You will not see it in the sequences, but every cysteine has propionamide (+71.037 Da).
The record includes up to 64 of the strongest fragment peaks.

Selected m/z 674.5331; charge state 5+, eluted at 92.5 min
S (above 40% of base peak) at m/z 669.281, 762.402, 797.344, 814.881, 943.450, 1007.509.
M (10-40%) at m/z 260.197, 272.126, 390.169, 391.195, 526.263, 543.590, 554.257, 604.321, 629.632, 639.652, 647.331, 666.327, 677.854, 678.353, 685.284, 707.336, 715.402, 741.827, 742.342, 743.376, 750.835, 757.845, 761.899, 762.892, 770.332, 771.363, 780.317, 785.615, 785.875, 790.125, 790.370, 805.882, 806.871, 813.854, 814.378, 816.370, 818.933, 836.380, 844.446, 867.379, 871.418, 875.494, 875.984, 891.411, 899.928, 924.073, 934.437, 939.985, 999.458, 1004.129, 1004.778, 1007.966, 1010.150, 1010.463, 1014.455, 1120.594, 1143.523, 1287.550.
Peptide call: IVKPNGEKPDEFESGISQALLELEMNSDLK with a calcium ion in place of two protons (+37.947 Da) (unlocalised) (prob. 0.40); else anything else (prob. 0.60)
Peaks accounted for:
y2: 260.20
y6: 707.34
y7: 836.38
y13 2+: 771.36
y14 2+: 814.88
y15 2+: 871.42
y16 2+: 899.93
y17 2+: 943.45
y18 2+: 1007.97
b11 2+: 604.32
b12 2+: 677.85
y16-NH3 2+: 891.41
y17-H2O 2+: 934.44
y18-NH3 2+: 999.46
b15-NH3 2+: 805.88
PNGEK internal: 526.26
b12 2+ isotope: 678.35

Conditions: This one is from Homo sapiens. Conditions of this sample: material: anti-Flag immunoprecipitate from whole-cell lysate; extract: Flag affinity pull-down, SDS-PAGE gel bands. The digesting enzyme was trypsin. Precursors were fragmented using HCD; instrument: Q Exactive HF.